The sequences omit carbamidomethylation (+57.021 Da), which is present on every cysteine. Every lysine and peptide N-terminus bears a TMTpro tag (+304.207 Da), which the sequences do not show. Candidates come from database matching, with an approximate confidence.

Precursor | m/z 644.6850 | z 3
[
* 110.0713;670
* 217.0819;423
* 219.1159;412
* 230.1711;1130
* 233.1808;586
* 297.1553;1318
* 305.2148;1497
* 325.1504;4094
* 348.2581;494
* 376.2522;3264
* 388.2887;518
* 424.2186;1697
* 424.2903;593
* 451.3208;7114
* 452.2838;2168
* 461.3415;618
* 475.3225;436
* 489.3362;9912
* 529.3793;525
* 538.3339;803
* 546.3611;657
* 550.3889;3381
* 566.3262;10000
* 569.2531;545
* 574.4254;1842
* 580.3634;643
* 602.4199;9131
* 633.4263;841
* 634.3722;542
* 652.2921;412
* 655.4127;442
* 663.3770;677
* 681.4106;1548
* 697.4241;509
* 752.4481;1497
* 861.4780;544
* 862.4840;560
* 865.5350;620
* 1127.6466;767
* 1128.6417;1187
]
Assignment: FNPPTGTDTM(ox)VK (prob. 99%)
PTMs: oxidation on M10 | Precursor error: +0.6 ppm | Matched intensity: 39% | Bonds covered: 7 of 11 | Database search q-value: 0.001 | Protein: Nuclear pore complex protein Nup98-Nup96 (NUP98, P52948) | Location: 164-175 | Organism: Homo sapiens | Measured neutral mass: 1931.033 Da
Identified fragments:
m/z 305.2148: intact tag
m/z 424.2903: a1
m/z 451.3208: y1
m/z 452.2838: b1
m/z 538.3339: a2
m/z 550.3889: y2
m/z 566.3262: b2
m/z 569.2531: int. PPTGTD
m/z 633.4263: y3-CH4SO
m/z 663.3770: b3
m/z 697.4241: y3
m/z 861.4780: b5
m/z 862.4840: b5+i

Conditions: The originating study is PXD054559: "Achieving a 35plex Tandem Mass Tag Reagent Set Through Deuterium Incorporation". The biological source of the sample is Homo sapiens. The protease used was trypsin. Ions fragmented via HCD.